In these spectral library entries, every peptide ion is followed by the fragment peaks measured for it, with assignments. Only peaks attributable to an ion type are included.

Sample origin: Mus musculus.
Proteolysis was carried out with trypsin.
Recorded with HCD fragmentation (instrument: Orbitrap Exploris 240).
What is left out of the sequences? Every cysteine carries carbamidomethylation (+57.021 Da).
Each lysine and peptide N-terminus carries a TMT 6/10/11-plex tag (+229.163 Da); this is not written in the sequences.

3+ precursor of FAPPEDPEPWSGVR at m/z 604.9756
> 120.081: 3 "imm. F"
> 158.092: 2 "y1-NH3"
> 159.091: 4 "imm. W"
> 169.097: 2 "internal AP"
> 175.119: 10 "y1"
> 185.092: 5 "internal DP-CO"
> 195.113: 2 "internal PP"
> 199.107: 19 "internal PE-CO"
> 209.092: 1 "internal PE-H2O"
> 213.087: 4 "internal DP"
> 227.102: 20 "internal PE"
> 230.170: 16 "intact tag"
> 244.129: 1 "internal SGV"
> 256.144: 10 "internal PW-CO"
> 274.187: 2 "y2"
> 284.139: 10 "internal PW"
> 314.182: 2 "y3-NH3"
> 324.119: 2 "internal PED-H2O"
> 324.155: 4 "internal PPE"
> 331.207: 3 "y3"
> 342.129: 10 "internal PED"
> 349.243: 7 "a1"
> 351.190: 12 "y6(2+)"
> 371.171: 3 "internal PWS"
> 377.238: 29 "b1"
> 401.213: 4 "y4-NH3"
> 418.240: 20 "y4"
> 420.280: 12 "a2"
> 428.192: 3 "internal PWSG"
> 439.182: 21 "internal PPED"
> 448.275: 100 "b2"
> 464.236: 1 "y8(2+)"
> 527.259: 2 "internal PWSGV"
> 545.328: 8 "b3"
> 587.292: 2 "y5-NH3"
> 665.278: 2 "internal PPEDPE"
> 683.359: 3 "y6-H2O"
> 684.344: 7 "y6-NH3"
> 701.372: 90 "y6"
> 743.428: 4 "a5"
> 771.422: 8 "b5"
> 812.403: 5 "y7-H2O"
> 830.415: 6 "y7"
> 868.437: 2 "b6-H2O"
> 886.450: 31 "b6"
> 909.457: 2 "y8-H2O"
> 927.467: 25 "y8"
> 1042.488: 2 "y9"
Match confidence: 0.99

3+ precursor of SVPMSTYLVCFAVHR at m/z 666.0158
> 110.071: 25 "imm. H"
> 120.081: 19 "imm. F"
> 133.043: 7 "imm. C(cam)"
> 136.076: 100 "imm. Y"
> 158.092: 3 "y1-NH3"
> 175.119: 27 "y1"
> 230.170: 12 "intact tag"
> 237.123: 5 "internal TY-CO"
> 237.134: 2 "internal VH"
> 249.159: 4 "internal YL-CO"
> 260.106: 3 "internal VC"
> 265.118: 2 "internal TY"
> 277.154: 3 "internal YL"
> 280.111: 4 "internal CF-CO"
> 295.151: 9 "y2-NH3"
> 308.106: 3 "internal CF"
> 312.177: 8 "y2"
> 317.202: 8 "b1"
> 379.143: 7 "internal CFA"
> 388.275: 6 "a2"
> 394.220: 3 "y3-NH3"
> 395.194: 5 "y6(2+)"
> 398.259: 2 "b2-H2O"
> 411.246: 7 "y3"
> 416.270: 55 "b2"
> 478.212: 3 "internal VCFA"
> 482.283: 17 "y4"
> 612.326: 2 "y5-NH3"
> 616.368: 4 "a4"
> 629.351: 23 "y5"
> 644.363: 22 "b4"
> 703.402: 3 "a5"
> 713.386: 16 "b5-H2O"
> 731.395: 19 "b5"
> 772.355: 6 "y6-NH3"
> 789.381: 53 "y6"
> 804.448: 6 "a6"
> 814.432: 35 "b6-H2O"
> 832.443: 37 "b6"
> 871.420: 3 "y7-NH3"
> 888.450: 44 "y7"
> 967.510: 7 "a7"
> 977.497: 6 "b7-H2O"
> 984.509: 2 "y8-NH3"
> 995.506: 21 "b7"
> 1001.534: 20 "y8"
> 1108.590: 8 "b8"
> 1164.598: 6 "y9"
> 1207.661: 2 "b9"
> 1352.675: 2 "y11"
Match confidence: 0.99

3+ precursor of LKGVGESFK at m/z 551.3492
> 120.081: 25 "imm. F"
> 230.169: 100 "intact tag"
> 315.258: 12 "a1"
> 343.254: 20 "b1"
> 350.760: 4 "b2(2+)"
> 376.275: 89 "y1"
> 379.269: 10 "b3(2+)"
> 428.804: 9 "b4(2+)"
> 521.836: 14 "b6(2+)"
> 523.343: 6 "y2"
> 565.350: 6 "b7(2+)"
> 610.375: 14 "y3"
> 655.398: 10 "y8(2+)"
> 796.439: 20 "y5"
> 952.530: 11 "y7"
Match confidence: 0.99

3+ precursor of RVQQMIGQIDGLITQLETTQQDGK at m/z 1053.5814
> 230.169: 80 "intact tag"
> 376.277: 44 "y1"
> 433.296: 70 "y2"
> 530.317: 26 "y3-H2O"
> 548.325: 41 "y3"
> 585.835: 54 "b8(2+)"
> 676.382: 41 "y4"
> 699.887: 75 "b10(2+)"
> 728.399: 97 "b11(2+)"
> 728.899: 100 "b11(2+)+i"
> 776.427: 20 "b12-NH3(2+)"
> 784.942: 61 "b12(2+)"
> 787.415: 16 "y5-NH3"
> 804.438: 22 "y5"
> 905.489: 47 "y6"
> 956.038: 22 "b15(2+)"
> 957.582: 21 "a6"
> 985.586: 18 "b6"
> 1006.535: 50 "y7"
> 1117.565: 19 "y8-H2O"
> 1135.576: 40 "y8"
> 1248.672: 20 "y9"
> 1398.772: 26 "b10"
> 1455.800: 19 "b11"
> 1568.867: 24 "b12"
Match confidence: 0.99

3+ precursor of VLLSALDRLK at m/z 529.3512
> 230.170: 100 "intact tag"
> 301.243: 19 "a1"
> 314.720: 15 "y3-NH3(2+)"
> 323.234: 82 "y3(2+)"
> 329.238: 42 "b1"
> 376.275: 97 "y1"
> 442.322: 39 "b2"
> 472.805: 11 "y6(2+)"
> 489.359: 53 "y2"
> 516.324: 6 "y7(2+)"
> 523.346: 15 "p-H2O(3+)"
> 549.347: 21 "b8(2+)"
> 555.406: 34 "b3"
> 572.866: 13 "y8(2+)"
> 624.428: 22 "b4-H2O"
> 628.435: 18 "y3-NH3"
> 629.406: 40 "y9(2+)"
> 642.438: 49 "b4"
> 645.460: 13 "y3"
> 695.463: 19 "b5-H2O"
> 713.475: 48 "b5"
> 743.459: 33 "y4-NH3"
> 826.560: 14 "b6"
> 856.545: 9 "y5-NH3"
> 927.582: 6 "y6-NH3"
> 941.586: 34 "b7"
> 1014.617: 10 "y7-NH3"
> 1031.639: 13 "y7"
> 1080.663: 5 "b8-NH3"
> 1144.727: 15 "y8"
> 1257.809: 7 "y9"
Match confidence: 0.99